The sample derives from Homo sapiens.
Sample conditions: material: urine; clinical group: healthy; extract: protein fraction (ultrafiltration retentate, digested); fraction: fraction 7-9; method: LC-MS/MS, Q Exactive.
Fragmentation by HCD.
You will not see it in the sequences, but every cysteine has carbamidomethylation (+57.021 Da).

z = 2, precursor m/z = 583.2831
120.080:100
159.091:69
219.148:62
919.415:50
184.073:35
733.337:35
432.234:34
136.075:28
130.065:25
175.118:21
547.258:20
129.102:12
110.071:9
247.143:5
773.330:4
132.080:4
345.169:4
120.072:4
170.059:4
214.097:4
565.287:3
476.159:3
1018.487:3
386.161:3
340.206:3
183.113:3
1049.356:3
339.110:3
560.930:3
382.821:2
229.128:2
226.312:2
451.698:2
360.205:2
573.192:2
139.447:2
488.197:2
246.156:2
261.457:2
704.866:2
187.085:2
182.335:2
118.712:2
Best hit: FVWWDWAR, 99%
Elemental formula: C60H72N14O11 | Mass error: +1.0 ppm | Bond coverage: 7 of 7 | Protein match: Alpha-N-acetylglucosaminidase (NAGLU, P54802) | Position in protein: 142-149 | Species: Homo sapiens | Precursor neutral mass: 1164.552 Da | Residues the ladder does not order: none
Assigned peaks:
120.08,imm. F
159.09,imm. W
175.12,y1
219.15,a2
229.13,y2-NH3
246.16,y2
247.14,b2
432.23,y3
451.70,y6-NH3 2+
547.26,y4
733.34,y5
919.42,y6
1018.49,y7